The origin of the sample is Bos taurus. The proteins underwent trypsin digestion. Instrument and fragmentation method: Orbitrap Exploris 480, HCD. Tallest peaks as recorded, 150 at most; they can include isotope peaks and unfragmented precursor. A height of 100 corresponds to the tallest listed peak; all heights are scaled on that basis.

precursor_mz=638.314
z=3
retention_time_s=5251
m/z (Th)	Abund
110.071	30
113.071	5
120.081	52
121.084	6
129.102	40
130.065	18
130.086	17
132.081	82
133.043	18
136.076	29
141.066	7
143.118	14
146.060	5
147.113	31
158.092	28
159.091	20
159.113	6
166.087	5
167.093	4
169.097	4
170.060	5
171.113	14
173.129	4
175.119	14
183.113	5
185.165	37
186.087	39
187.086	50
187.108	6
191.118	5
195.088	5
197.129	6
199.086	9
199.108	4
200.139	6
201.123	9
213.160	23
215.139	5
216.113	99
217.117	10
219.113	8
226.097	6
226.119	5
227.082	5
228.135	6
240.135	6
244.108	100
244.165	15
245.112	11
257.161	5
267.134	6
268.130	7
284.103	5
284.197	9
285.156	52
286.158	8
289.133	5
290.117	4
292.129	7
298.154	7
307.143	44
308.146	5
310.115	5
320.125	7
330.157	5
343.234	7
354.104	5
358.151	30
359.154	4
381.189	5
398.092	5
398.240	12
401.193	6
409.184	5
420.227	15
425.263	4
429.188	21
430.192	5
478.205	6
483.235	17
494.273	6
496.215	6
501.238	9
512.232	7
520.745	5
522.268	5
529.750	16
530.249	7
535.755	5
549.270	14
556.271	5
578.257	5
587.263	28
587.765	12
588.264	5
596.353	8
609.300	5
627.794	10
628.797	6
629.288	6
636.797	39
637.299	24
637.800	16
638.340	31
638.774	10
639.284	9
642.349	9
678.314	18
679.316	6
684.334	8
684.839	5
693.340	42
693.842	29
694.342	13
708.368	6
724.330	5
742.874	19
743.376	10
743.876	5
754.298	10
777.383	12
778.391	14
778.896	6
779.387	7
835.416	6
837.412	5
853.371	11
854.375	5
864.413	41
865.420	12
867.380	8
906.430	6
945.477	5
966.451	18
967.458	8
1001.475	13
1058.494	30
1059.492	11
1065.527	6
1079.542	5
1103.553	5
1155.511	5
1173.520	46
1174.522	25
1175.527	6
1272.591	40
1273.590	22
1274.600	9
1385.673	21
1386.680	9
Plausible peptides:
1) GWNAVIVDGHSVEELC[+57.0215]K | near certain, 99%
Modifications: carbamidomethylation on C16
Formula: C83H129N23O27S
Calculated mass: 1911.9149 Da
Share of listed intensity explained: 64%
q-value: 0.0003
Source protein: Transketolase (TKT, Q6B855)
Location: 210-226
Protein's organism: Bos taurus
Precursor neutral mass: 1911.920 Da
Peptide ends: one end was not made by the enzyme
Order taken from the database: G1-W2
Identified fragments:
110.071 H immonium
129.102 y(1)-H2O
130.086 y(1)-NH3
133.043 C(cam) immonium
143.118 AV-CO internal
147.113 y(1)
158.092 NA-CO internal
159.091 W immonium
159.113 SV-CO internal
167.093 GH-CO internal
169.097 SV-H2O internal
171.113 AV internal
185.165 VI-CO internal
186.087 NA internal
187.108 SV internal
195.088 GH internal
213.160 VI internal
216.113 a(2)
217.117 a(2) isotope
226.097 b(2)-H2O
244.108 b(2)
245.112 b(2) isotope
284.197 AVI internal
285.156 NAV internal
286.158 NAV internal isotope
289.133 y(2)-H2O
290.117 y(2)-NH3
307.143 y(2)
308.146 y(2) isotope
310.115 DGH internal
330.157 a(3)
358.151 b(3)
359.154 b(3) isotope
381.189 GHSV internal
398.240 NAVI internal
401.193 a(4)
409.184 VDGH internal
420.227 y(3)
429.188 b(4)
430.192 b(4) isotope
501.238 y(8) 2+
520.745 y(9)-H2O 2+
529.750 y(9) 2+
530.249 y(9) 2+ isotope
549.270 y(4)
578.257 y(10)-H2O 2+
587.263 y(10) 2+
587.765 y(10) 2+ isotope
588.264 y(10) 2+ 2nd isotope
627.794 y(11)-H2O 2+
678.314 y(5)
679.316 y(5) isotope
684.334 y(12)-H2O 2+
684.839 y(12)-H2O 2+ isotope
693.340 y(12) 2+
693.842 y(12) 2+ isotope
694.342 y(12) 2+ 2nd isotope
742.874 y(13) 2+
743.376 y(13) 2+ isotope
743.876 y(13) 2+ 2nd isotope
777.383 y(6)
778.391 y(14) 2+
778.896 y(14) 2+ isotope
835.416 y(15) 2+
864.413 y(7)
865.420 y(7) isotope
1001.475 y(8)
1058.494 y(9)
1059.492 y(9) isotope
1155.511 y(10)-H2O
1173.520 y(10)
1174.522 y(10) isotope
1175.527 y(10) 2nd isotope
1272.591 y(11)
1273.590 y(11) isotope
1274.600 y(11) 2nd isotope
1385.673 y(12)
1386.680 y(12) isotope